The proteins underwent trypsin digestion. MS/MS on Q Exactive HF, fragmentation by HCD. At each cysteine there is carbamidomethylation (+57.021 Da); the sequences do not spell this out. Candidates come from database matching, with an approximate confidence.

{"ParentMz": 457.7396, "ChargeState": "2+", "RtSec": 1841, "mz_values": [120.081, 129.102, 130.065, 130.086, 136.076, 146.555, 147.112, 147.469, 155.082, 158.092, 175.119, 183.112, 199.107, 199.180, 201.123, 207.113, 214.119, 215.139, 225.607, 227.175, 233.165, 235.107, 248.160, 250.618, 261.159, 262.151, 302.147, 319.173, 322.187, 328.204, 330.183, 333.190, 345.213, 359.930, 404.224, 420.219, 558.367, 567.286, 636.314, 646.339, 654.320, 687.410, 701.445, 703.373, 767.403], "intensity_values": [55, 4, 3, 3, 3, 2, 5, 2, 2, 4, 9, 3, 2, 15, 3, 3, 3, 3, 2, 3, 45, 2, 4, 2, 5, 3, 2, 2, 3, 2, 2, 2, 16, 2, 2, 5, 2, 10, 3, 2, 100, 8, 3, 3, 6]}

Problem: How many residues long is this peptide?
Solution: Residues: 8.

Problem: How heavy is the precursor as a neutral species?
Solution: Using (m/z − 1.00728) × 2, the mass is 913.465 Da.

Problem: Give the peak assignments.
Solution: y1 +R at 175.12; y2 +S at 262.15; y3 +G at 319.17; y4 +T at 420.22; y5 +F at 567.29; y6 +S at 654.32; y7 +I at 767.40; b2 +FI at 261.16; y1-NH3 at 158.09; y3-NH3 at 302.15; y6-H2O at 636.31; b3-H2O at 330.18; a2 at 233.17; int(IS-H2O) at 183.11; int(IS) at 201.12; int(SF-CO) at 207.11; int(SF) at 235.11; immonium F at 120.08

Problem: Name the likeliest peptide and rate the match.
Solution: FISFTGSR
Confidence: 0.99

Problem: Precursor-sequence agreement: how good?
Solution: That is an error of -1.2 ppm, since the calculated m/z is 457.7402.